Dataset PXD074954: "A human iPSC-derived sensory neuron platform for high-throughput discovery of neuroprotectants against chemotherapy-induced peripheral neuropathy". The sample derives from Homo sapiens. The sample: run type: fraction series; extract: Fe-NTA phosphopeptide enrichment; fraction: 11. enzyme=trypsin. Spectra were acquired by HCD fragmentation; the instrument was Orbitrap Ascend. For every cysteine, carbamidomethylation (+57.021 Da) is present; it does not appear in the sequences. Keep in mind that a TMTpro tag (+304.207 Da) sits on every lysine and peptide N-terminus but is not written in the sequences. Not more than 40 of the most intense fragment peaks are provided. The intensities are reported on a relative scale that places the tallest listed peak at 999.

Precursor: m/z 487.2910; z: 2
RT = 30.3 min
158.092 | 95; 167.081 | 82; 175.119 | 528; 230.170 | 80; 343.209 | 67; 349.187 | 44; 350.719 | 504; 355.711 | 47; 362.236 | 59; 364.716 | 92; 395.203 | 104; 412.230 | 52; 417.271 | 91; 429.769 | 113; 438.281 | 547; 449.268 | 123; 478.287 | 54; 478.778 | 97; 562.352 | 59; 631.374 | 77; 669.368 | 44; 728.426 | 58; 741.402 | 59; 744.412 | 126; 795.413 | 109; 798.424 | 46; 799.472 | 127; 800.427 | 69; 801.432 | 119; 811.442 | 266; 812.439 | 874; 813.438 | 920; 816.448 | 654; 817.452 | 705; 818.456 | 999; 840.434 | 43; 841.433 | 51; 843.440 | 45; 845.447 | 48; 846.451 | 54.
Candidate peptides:
* GSLS[-18.0106]PAR 90%
Calculated monoisotopic mass: 972.5677 Da
Error: -0.3 ppm
Intensity explained: 16%
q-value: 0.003
Observed mass: 972.567 Da
Labelled peaks: y1 175.12, y3 343.21, y4 412.23, b1 362.24, b2 449.27, b3 562.35, b4 631.37, b5 728.43, y1-NH3 158.09, y4-NH3 395.20, prec-H2O^2 478.29, prec-NH3^2 478.78